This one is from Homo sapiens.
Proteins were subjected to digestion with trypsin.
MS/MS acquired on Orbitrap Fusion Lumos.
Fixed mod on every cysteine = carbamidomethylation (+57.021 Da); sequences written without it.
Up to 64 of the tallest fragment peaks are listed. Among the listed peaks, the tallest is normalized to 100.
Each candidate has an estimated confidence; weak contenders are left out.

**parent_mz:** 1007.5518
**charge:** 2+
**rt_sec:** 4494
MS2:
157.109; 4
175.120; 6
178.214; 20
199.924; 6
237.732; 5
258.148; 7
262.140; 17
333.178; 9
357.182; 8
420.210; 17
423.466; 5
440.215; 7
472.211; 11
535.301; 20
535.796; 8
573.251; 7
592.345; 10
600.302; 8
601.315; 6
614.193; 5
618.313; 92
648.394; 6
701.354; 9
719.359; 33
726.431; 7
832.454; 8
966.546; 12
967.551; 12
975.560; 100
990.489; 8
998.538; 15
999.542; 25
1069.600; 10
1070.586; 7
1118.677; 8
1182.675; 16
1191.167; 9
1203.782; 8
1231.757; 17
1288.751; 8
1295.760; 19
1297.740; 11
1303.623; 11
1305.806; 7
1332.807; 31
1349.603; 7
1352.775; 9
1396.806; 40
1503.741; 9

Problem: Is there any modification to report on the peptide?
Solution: Yes. To report: oxidation on M4.

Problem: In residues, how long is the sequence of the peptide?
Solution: A total of 19 residues.

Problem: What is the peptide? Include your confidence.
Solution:
1. RPLM(ox)VLGSQALLTPTSADK, probability 99%

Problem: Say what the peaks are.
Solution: 258.148 internal-LGS | 262.140 y2 | 333.178 y3 | 357.182 internal-PTSA | 420.210 y4 | 535.301 b10^2 | 600.302 y6-18 | 618.313 y6 | 648.394 b12^2 | 701.354 y7-18 | 719.359 y7 | 726.431 b6 | 832.454 y8 | 975.560 prec-64^2 | 998.538 b9 | 999.542 y10-17 | 1069.600 b10 | 1118.677 b11-64 | 1182.675 b11 | 1231.757 b12-64 | 1295.760 b12 | 1332.807 b13-64 | 1396.806 b13

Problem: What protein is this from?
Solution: 2-hydroxyacyl-CoA lyase 2 (ILVBL, A1L0T0), residues 285 to 303.

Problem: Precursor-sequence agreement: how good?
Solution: Error -1.9 ppm vs. calculated m/z 1007.5537.

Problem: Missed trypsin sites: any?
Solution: No missed sites.